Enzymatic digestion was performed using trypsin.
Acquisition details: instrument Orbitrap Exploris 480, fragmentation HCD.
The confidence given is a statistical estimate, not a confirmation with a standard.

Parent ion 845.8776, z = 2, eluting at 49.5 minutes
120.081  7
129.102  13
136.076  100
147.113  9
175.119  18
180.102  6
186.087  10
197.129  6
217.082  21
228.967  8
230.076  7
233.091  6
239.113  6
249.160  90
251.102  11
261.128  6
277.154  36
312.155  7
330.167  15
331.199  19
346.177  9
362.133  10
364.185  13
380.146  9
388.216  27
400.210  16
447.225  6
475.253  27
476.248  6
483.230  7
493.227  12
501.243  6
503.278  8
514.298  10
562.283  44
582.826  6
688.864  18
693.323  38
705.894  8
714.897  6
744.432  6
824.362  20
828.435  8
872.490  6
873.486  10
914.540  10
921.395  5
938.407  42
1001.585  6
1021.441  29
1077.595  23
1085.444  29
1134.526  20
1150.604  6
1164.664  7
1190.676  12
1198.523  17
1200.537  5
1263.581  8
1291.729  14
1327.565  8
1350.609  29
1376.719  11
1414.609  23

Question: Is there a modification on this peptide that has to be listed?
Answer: Yes, it bears oxidation on M6.

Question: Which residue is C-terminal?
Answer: K, lysine.

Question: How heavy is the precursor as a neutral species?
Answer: 1689.741 Da, calculated as (m/z − 1.00728) × 2.

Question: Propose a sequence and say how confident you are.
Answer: IYSELM[+15.9949]NMMSSGPSK
Match confidence: confident

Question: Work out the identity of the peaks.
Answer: 147.113 y1, 331.199 y3, 388.216 y4, 475.253 y5, 562.283 y6, 693.323 y7, 824.362 y8, 938.407 y9, 1085.444 y10, 1198.523 y11, 1327.565 y12, 1414.609 y13, 277.154 b2, 364.185 b3, 493.227 b4, 129.102 y1-H2O, 921.395 y9-NH3, 1021.441 y10-CH4SO, 1134.526 y11-CH4SO, 1350.609 y13-CH4SO, 346.177 b3-H2O, 249.160 a2, 217.082 int(SE), 233.091 int(YS-H2O), 251.102 int(YS), 261.128 int(LM[+15.9949]), 312.155 int(SEL-H2O), 330.167 int(SEL), 362.133 int(YSE-H2O), 380.146 int(YSE), 136.076 Y immonium

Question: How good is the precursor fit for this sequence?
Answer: That is an error of -0.3 ppm, since the calculated m/z is 845.8779.

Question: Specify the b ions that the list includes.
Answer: b2, b3 and b4.

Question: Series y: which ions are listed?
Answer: y1, y3, y4, y5, y6, y7, y8, y9, y10, y11, y12 and y13.